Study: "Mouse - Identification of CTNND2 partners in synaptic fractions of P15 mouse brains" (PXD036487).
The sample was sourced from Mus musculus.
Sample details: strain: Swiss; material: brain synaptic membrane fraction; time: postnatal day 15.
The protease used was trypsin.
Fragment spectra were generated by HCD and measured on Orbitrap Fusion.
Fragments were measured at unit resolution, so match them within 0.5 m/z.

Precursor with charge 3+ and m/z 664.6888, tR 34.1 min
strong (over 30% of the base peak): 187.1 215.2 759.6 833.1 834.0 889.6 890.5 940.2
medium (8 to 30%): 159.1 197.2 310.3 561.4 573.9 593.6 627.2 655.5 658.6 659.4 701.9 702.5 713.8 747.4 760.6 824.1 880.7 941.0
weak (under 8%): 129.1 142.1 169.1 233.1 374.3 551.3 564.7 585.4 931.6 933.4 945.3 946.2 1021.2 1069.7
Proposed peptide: LTIFDARQNSVADTNKAK, probability 0.99
Theoretical neutral mass: 1991.0436 Da
Mass error: +0.5 ppm
Intensity explained: 69%
Cleavages seen: 9 of 17
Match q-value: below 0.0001
Protein's organism: Mus musculus
Neutral mass: 1991.045 Da
Residues the ladder does not order: A6-N9, A12-D13, T14-K18
Assigned peaks:
129.1 → y1-H2O
187.1 → a2
197.2 → b2-H2O
215.2 → b2
310.3 → b3-H2O
374.3 → y7++
561.4 → y5
564.7 → b10-H2O++
573.9 → b10++
593.6 → y16+++
627.2 → y17+++
701.9 → y13++
747.4 → y7
759.6 → y14++
824.1 → b15++ or y15-H2O++
833.1 → y15++
880.7 → y16-H2O++
889.6 → y16++
933.4 → y9
940.2 → y17++